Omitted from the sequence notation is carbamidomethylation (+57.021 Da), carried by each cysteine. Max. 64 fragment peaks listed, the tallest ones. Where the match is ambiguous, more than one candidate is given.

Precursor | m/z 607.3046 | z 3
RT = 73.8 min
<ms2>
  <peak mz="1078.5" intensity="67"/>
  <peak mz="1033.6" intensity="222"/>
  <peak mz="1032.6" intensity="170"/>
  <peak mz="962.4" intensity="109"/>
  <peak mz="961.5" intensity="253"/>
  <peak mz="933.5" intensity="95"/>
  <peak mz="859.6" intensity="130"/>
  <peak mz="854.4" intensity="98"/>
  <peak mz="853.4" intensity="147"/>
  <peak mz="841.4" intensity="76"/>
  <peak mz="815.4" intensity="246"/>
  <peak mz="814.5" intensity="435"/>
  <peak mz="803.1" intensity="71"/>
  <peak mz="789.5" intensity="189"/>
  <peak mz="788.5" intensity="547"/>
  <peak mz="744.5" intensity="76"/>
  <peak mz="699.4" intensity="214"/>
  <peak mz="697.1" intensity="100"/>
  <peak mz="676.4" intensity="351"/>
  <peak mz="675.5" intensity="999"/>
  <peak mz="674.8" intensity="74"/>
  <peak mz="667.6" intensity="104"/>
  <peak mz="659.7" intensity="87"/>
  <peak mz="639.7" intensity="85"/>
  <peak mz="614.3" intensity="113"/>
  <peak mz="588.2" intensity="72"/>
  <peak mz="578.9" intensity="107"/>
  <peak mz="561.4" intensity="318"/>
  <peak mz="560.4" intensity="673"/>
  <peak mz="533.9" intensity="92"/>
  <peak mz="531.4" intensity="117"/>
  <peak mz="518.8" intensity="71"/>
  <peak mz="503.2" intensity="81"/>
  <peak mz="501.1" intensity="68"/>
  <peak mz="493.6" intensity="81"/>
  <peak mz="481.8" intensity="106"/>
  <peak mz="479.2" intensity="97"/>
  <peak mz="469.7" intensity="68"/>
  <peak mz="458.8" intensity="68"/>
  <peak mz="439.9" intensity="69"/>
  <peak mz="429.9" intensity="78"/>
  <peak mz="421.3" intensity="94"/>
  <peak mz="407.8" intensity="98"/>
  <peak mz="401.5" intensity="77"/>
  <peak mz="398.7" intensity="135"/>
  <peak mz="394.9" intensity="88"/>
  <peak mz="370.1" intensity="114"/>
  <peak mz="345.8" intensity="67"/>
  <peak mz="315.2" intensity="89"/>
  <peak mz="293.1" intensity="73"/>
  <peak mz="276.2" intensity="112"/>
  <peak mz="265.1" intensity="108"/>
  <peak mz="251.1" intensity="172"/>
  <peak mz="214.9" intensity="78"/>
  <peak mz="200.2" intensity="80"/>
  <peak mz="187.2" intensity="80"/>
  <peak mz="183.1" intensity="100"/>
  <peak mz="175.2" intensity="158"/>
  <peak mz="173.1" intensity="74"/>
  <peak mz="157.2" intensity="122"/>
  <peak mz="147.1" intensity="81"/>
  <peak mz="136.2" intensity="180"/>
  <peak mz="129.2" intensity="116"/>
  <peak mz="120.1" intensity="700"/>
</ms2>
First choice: LHLDYGDFAIDGNLTR, probability 0.99
Modified residues: none; Monoisotopic mass: 1818.8901 Da; Error: +1.0 ppm; Bonds covered: 11 of 15; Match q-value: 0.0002; Precursor neutral mass: 1818.892 Da
Explained peaks: imm. F = 120.1; imm. Y = 136.2; y1-H2O = 157.2; y1 = 175.2; b2 = 251.1; y2 = 276.2; y7^2 = 394.9; b7^2 = 407.8; y8-H2O^2 = 421.3; b4 = 479.2; y5 = 560.4; b12^2 = 659.7; y6 = 675.5; y6 isotope = 676.4; b6 = 699.4; y7 = 788.5; y7 isotope = 789.5; b7 = 814.5; b7 isotope = 815.4; y8-H2O = 841.4; y8 = 859.6; b8 = 961.5; b8 isotope = 962.4; b9 = 1032.6

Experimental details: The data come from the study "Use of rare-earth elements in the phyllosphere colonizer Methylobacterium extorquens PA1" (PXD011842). Sample origin: Methylorubrum extorquens PA1. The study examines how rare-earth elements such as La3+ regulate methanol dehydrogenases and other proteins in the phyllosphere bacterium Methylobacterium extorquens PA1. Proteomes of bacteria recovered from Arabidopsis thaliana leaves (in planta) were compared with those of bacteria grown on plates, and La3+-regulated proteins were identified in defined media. Proteins were proteolysed with trypsin. Instrument and fragmentation method: Orbitrap Fusion, HCD. Fragment m/z values are accurate only to about 0.5.